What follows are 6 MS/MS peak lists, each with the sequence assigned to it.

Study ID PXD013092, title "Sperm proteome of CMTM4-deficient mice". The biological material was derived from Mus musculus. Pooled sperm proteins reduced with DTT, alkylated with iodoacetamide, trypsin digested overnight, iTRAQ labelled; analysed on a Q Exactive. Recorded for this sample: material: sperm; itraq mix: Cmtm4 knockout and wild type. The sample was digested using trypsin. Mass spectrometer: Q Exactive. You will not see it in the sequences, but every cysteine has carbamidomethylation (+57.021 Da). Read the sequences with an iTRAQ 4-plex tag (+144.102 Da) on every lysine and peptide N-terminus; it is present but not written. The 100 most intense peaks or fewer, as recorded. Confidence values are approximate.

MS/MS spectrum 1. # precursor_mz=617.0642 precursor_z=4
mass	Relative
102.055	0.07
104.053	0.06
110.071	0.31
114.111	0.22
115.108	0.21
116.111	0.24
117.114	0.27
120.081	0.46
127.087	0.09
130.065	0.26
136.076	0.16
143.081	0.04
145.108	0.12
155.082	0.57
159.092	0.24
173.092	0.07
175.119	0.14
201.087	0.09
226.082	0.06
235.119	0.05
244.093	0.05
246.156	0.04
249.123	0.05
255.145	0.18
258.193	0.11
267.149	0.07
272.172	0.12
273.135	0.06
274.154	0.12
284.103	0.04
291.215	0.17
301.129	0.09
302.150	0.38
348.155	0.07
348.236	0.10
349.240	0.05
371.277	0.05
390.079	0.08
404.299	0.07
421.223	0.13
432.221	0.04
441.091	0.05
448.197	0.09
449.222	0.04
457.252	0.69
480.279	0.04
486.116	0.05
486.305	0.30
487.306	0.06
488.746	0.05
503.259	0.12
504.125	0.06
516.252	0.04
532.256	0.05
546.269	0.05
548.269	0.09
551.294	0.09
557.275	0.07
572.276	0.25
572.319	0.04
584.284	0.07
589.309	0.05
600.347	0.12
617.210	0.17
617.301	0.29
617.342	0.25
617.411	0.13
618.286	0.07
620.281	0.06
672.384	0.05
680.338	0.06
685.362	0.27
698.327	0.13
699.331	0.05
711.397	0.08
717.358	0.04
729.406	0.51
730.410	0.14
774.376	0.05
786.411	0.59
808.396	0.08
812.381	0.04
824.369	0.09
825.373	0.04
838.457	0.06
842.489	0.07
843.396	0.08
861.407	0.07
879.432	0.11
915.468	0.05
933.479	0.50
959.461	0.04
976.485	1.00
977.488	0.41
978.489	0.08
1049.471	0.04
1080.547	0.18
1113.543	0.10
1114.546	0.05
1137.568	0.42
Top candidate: LIDWGLAEFYHPAQEYNVR
Match confidence: very high
Other possibilities: -
Molecular formula: C113[13C]3H165N28[15N]O31 | Precursor error: -0.8 ppm | From protein: Casein kinase II subunit alpha' (Csnk2a2, O54833) | Position in protein: 174-192 | Organism: Mus musculus | Stretches of unproven order: A7-Y10, Y16-V18
Matched peaks: E immonium 102.055 | H immonium 110.071 | reporter 114.111 | reporter 115.108 | reporter 116.111 | reporter 117.114 | F immonium 120.081 | Y immonium 136.076 | tag ion 145.108 | W immonium 159.092 | y1 175.119 | b1 258.193 | AEF internal 348.155 | b2 371.277 | FYH internal 448.197 | b3 486.305 | b3 13C 487.306 | y8(2+) 488.746 | y9-18(2+) 548.269 | y4 551.294 | y9(2+) 557.275 | b4 672.384 | y5 680.338 | b5-18 711.397 | b5 729.406 | b5 13C 730.410 | y6 808.396 | y13(2+) 812.381 | b6 842.489 | y7 879.432 | y8-17 959.461 | y8 976.485 | y8 13C 977.488 | y8 13C2 978.489 | y9 1113.543 | y9 13C 1114.546

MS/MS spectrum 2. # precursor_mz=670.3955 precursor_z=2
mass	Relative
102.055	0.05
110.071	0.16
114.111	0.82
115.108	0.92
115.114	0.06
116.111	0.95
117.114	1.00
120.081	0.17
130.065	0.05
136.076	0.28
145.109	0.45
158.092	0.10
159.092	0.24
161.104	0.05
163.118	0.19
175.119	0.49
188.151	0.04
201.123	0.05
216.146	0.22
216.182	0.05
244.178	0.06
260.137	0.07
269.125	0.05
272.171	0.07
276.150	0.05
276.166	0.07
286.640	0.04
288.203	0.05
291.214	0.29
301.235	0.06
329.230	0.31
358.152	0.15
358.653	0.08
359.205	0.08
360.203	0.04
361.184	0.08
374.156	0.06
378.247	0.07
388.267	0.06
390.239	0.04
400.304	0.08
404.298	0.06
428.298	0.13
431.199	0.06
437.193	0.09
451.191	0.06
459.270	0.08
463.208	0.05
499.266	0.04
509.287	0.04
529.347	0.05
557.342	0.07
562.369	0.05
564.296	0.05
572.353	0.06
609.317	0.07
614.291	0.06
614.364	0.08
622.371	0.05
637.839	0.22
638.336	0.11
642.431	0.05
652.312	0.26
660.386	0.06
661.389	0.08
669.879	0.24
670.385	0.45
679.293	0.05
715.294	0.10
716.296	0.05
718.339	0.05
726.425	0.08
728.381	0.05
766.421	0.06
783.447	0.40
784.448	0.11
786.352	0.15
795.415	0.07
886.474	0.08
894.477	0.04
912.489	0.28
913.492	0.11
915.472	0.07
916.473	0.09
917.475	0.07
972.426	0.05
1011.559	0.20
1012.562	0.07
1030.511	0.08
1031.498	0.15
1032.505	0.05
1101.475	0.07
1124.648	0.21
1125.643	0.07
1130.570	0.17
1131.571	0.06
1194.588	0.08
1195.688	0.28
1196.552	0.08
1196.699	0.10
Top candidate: ALVEGPLNNLR
Match confidence: very high
Other possibilities: -
Molecular formula: C56[13C]3H102N17[15N]O17 | Precursor error: +1.7 ppm | From protein: Regulator of nonsense transcripts 1 (Upf1, Q9EPU0) | Position in protein: 903-913 | Organism: Mus musculus | Stretches of unproven order: P6-N9
Matched peaks: E immonium 102.055 | reporter 114.111 | reporter 115.108 | reporter 115.114 | reporter 116.111 | reporter 117.114 | tag ion 145.109 | y1-17 158.092 | y1 175.119 | a1 188.151 | b1 216.146 | y2 288.203 | a2 301.235 | b2 329.230 | a3 400.304 | b3 428.298 | y4-17 499.266 | a4 529.347 | b4 557.342 | b5 614.364 | parent-18(2+) 661.389 | y6 726.425 | y7-17 766.421 | y7 783.447 | y7 13C 784.448 | y8-18 894.477 | y8 912.489 | y8 13C 913.492 | y9 1011.559 | y9 13C 1012.562 | y10 1124.648 | y10 13C 1125.643

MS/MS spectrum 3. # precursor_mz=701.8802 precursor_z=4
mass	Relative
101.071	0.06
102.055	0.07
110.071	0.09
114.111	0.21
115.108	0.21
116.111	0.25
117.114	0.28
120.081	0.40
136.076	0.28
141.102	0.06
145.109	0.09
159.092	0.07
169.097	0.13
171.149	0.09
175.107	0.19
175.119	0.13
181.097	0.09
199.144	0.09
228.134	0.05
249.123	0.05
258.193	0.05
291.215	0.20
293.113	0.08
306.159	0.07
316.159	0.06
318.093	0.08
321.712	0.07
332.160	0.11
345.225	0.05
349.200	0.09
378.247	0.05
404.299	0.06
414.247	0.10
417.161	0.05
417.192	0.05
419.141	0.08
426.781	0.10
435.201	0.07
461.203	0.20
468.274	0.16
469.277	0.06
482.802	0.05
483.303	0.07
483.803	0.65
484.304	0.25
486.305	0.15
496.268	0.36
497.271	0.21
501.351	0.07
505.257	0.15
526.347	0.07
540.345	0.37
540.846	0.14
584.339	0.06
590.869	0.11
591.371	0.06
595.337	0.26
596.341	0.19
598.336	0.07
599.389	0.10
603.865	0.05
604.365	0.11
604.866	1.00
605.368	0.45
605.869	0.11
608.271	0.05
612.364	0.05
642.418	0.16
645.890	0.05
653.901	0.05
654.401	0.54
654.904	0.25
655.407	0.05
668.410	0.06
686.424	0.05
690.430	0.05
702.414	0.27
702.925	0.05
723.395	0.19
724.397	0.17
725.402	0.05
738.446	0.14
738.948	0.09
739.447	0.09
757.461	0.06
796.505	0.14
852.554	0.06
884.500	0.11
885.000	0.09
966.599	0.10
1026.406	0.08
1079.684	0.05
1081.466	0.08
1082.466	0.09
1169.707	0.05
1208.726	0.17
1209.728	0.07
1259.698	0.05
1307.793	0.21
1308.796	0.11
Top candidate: KGPAPLNLEVPAYEFTSDDVVVVG
Match confidence: high
Other possibilities: -
Molecular formula: C123[13C]6H202N28[15N]2O39 | Precursor error: +1.0 ppm | From protein: Cytochrome b-c1 complex subunit Rieske, mitochondrial (Uqcrfs1, Q9CR68) | Position in protein: 251-274 | Organism: Mus musculus | Stretches of unproven order: K1-A4, P5-L6, P11-A12, Y13-E14, F15-V22, V23-G24
Matched peaks: E immonium 102.055 | reporter 114.111 | reporter 115.108 | reporter 116.111 | reporter 117.114 | F immonium 120.081 | Y immonium 136.076 | PA-28 internal 141.102 | tag ion 145.109 | PA internal 169.097 | VV-28 internal 171.149 | y2 175.107 | VV internal 199.144 | LN internal 228.134 | FT internal 249.123 | YE internal 293.113 | SDD internal 318.093 | b4(2+) 321.712 | PAY internal 332.160 | SDDV internal 417.161 | TSDD internal 419.141 | b6(2+) 426.781 | PAYE internal 461.203 | b7(2+) 483.803 | b7(2+) 13C 484.304 | b8(2+) 540.345 | b8(2+) 13C 540.846 | b9(2+) 604.866 | b9(2+) 13C 605.368 | b9(2+) 13C2 605.869 | PAYEF internal 608.271 | b4 642.418 | b10-17(2+) 645.890 | b10(2+) 654.401 | b10(2+) 13C 654.904 | b10(2+) 13C2 655.407 | b12(2+) 738.446 | b12(2+) 13C 738.948 | b12(2+) 13C2 739.447 | b6 852.554 | b14(2+) 884.500 | b14(2+) 13C 885.000 | b7 966.599 | b8 1079.684 | b9 1208.726 | b9 13C 1209.728 | b10 1307.793 | b10 13C 1308.796

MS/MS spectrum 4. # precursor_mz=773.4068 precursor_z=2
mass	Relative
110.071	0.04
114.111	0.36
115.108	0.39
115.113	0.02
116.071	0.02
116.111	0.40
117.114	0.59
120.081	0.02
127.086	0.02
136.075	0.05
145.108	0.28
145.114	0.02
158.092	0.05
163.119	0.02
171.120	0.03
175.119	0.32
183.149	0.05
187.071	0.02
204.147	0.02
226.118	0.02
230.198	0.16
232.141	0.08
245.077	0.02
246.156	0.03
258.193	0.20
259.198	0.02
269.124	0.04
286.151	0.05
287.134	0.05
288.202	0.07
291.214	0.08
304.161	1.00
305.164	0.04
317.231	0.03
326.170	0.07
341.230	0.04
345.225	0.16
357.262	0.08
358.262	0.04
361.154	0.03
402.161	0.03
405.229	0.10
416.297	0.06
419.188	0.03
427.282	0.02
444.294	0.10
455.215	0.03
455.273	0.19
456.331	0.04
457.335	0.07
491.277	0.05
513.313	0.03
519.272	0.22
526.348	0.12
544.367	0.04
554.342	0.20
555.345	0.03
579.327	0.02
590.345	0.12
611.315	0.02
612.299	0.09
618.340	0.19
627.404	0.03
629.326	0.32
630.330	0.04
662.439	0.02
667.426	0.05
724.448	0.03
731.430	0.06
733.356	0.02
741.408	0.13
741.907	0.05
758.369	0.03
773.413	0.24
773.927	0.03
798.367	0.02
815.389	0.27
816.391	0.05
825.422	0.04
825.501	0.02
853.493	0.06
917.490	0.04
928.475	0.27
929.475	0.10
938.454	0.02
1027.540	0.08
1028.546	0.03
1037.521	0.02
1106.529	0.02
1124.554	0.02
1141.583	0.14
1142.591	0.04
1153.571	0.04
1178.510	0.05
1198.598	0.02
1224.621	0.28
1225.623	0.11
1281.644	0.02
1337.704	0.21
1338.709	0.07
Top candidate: IM[Oxidation]NVIGEPIDER
Match confidence: very high
Other possibilities: -
Molecular formula: C63[13C]3H112N17[15N]O22S | Precursor error: +0.0 ppm | From protein: ATP synthase F(1) complex catalytic subunit beta, mitochondrial (Atp5f1b, P56480) | Position in protein: 144-155 | Organism: Mus musculus | Stretches of unproven order: P8-I9
Matched peaks: reporter 114.111 | reporter 115.108 | reporter 115.113 | reporter 116.111 | reporter 117.114 | tag ion 145.108 | y1-17 158.092 | y1 175.119 | GE internal 187.071 | a1 230.198 | DE internal 245.077 | b1 258.193 | b1 13C 259.198 | y2-18 286.151 | y2-17 287.134 | y2 304.161 | y2 13C 305.164 | PID internal 326.170 | b2-64 341.230 | M[Oxidation]NV internal 361.154 | y3-17 402.161 | b2 405.229 | y3 419.188 | EPID internal 455.215 | b3-64 455.273 | a3 491.277 | b3 519.272 | b4-64 554.342 | b4-64 13C 555.345 | a4 590.345 | y5-18 611.315 | y5-17 612.299 | b4 618.340 | y5 629.326 | y5 13C 630.330 | b5-64 667.426 | b6-64 724.448 | b5 731.430 | parent-64(2+) 741.408 | parent-64(2+) 13C 741.907 | y6 758.369 | y7-17 798.367 | y7 815.389 | y7 13C 816.391 | b7-64 853.493 | b7 917.490 | y8 928.475 | y8 13C 929.475 | y9 1027.540 | y9 13C 1028.546 | y10-17 1124.554 | y10 1141.583 | y10 13C 1142.591 | y11-64 1224.621 | y11-64 13C 1225.623

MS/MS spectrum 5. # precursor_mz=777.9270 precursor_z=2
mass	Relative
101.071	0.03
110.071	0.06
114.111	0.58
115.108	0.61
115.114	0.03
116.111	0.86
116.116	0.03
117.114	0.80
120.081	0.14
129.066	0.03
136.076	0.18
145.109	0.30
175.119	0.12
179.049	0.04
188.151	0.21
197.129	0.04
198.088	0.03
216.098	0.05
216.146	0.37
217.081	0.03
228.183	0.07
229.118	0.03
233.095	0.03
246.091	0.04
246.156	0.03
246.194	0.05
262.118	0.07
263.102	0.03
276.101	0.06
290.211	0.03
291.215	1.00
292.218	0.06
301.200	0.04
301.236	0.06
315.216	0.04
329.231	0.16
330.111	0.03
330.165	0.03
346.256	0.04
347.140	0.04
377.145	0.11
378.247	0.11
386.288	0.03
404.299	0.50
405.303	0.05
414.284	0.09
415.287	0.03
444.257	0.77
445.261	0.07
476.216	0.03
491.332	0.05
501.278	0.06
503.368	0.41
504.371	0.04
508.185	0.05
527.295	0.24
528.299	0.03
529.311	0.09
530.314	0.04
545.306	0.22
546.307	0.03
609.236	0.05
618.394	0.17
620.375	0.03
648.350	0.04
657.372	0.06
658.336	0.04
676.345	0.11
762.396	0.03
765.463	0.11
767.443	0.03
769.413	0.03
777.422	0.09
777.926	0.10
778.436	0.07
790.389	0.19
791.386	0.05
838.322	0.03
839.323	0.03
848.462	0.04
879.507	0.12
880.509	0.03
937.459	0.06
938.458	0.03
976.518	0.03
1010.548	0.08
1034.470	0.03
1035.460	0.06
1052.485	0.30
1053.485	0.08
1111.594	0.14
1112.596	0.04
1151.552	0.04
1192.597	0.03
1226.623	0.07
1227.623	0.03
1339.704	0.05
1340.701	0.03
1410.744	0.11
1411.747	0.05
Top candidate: ALDTMNFDVIK
Match confidence: very high
Other possibilities: -
Molecular formula: C64[13C]6H115N15[15N]2O20S | Precursor error: +1.8 ppm | Stretches of unproven order: none
Matched peaks: reporter 114.111 | reporter 115.108 | reporter 115.114 | reporter 116.111 | reporter 116.116 | reporter 117.114 | F immonium 120.081 | tag ion 145.109 | a1 188.151 | b1 216.146 | DT internal 217.081 | LD internal 229.118 | TM internal 233.095 | MN internal 246.091 | NF internal 262.118 | FD internal 263.102 | y1 291.215 | y1 13C 292.218 | a2 301.236 | b2 329.231 | LDT internal 330.165 | TMN internal 347.140 | NFD internal 377.145 | y2-18 386.288 | y2 404.299 | y2 13C 405.303 | b3 444.257 | b3 13C 445.261 | NFDV internal 476.216 | y3 503.368 | y3 13C 504.371 | MNFD internal 508.185 | b4-18 527.295 | b4-18 13C 528.299 | b4 545.306 | b4 13C 546.307 | y4 618.394 | a5 648.350 | b5-18 658.336 | b5 676.345 | a6 762.396 | y5 765.463 | parent-17(2+) 769.413 | parent(2+) 777.926 | b6 790.389 | b6 13C 791.386 | y6 879.507 | y6 13C 880.509 | b7 937.459 | b7 13C 938.458 | y7 1010.548 | b8-18 1034.470 | b8-17 1035.460 | b8 1052.485 | b8 13C 1053.485 | y8 1111.594 | y8 13C 1112.596 | b9 1151.552 | y9 1226.623 | y9 13C 1227.623 | y10 1339.704 | y10 13C 1340.701

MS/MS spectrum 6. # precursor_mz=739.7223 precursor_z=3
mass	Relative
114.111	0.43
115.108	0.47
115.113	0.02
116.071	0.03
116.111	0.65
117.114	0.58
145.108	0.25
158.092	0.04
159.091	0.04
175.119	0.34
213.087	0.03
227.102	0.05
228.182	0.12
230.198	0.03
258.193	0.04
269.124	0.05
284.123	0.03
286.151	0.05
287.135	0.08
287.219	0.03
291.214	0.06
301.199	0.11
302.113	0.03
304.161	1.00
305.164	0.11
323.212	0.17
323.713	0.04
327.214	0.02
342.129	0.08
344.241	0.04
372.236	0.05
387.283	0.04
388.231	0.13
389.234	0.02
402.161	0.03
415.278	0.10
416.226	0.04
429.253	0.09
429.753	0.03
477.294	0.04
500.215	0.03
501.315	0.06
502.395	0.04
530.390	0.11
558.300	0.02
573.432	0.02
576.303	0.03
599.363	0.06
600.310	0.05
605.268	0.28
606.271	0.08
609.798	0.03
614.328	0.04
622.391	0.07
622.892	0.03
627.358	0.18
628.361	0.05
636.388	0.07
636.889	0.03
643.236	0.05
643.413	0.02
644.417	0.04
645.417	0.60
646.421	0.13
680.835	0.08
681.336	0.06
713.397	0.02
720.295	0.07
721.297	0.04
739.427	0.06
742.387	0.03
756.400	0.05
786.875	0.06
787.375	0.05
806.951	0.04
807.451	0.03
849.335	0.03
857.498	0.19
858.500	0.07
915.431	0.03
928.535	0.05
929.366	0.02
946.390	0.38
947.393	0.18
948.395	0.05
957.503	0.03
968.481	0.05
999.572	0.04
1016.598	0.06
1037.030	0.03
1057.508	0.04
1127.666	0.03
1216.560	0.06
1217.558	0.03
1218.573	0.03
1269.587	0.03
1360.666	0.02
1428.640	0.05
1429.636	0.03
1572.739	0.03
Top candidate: IKDPDAAKPEDWDER
Match confidence: very high
Other possibilities: -
Molecular formula: C89[13C]9H153N24[15N]3O31 | Precursor error: +0.5 ppm | From protein: Calreticulin (Calr, P14211) | Position in protein: 208-222 | Organism: Mus musculus | Stretches of unproven order: P4-D5, W12-D13
Matched peaks: reporter 114.111 | reporter 115.108 | reporter 115.113 | reporter 116.111 | reporter 117.114 | tag ion 145.108 | y1-17 158.092 | W immonium 159.091 | y1 175.119 | DP internal 213.087 | PE internal 227.102 | a1 230.198 | b1 258.193 | PDA internal 284.123 | y2-18 286.151 | y2-17 287.135 | DW internal 302.113 | y2 304.161 | y2 13C 305.164 | b3(2+) 323.212 | b3(2+) 13C 323.713 | PED internal 342.129 | AK internal 344.241 | KD internal 388.231 | KD internal 13C 389.234 | y3-17 402.161 | AAK internal 415.278 | b5(2+) 429.253 | b5(2+) 13C 429.753 | a2 502.395 | b2 530.390 | KDPD internal 600.310 | y4 605.268 | y4 13C 606.271 | y8(2+) 609.798 | KPED internal 614.328 | PDAAK internal 627.358 | PDAAK internal 13C 628.361 | b8(2+) 636.388 | b8(2+) 13C 636.889 | PEDWD internal 643.236 | b3 645.417 | b3 13C 646.421 | y10(2+) 680.835 | y10(2+) 13C 681.336 | y5 720.295 | y5 13C 721.297 | y12(2+) 786.875 | y12(2+) 13C 787.375 | b11(2+) 806.951 | b11(2+) 13C 807.451 | y6 849.335 | b5 857.498 | b5 13C 858.500 | b6 928.535 | y7-17 929.366 | y7 946.390 | y7 13C 947.393 | y7 13C2 948.395 | b13(2+) 957.503 | b7 999.572 | y10 1360.666 | y12 1572.739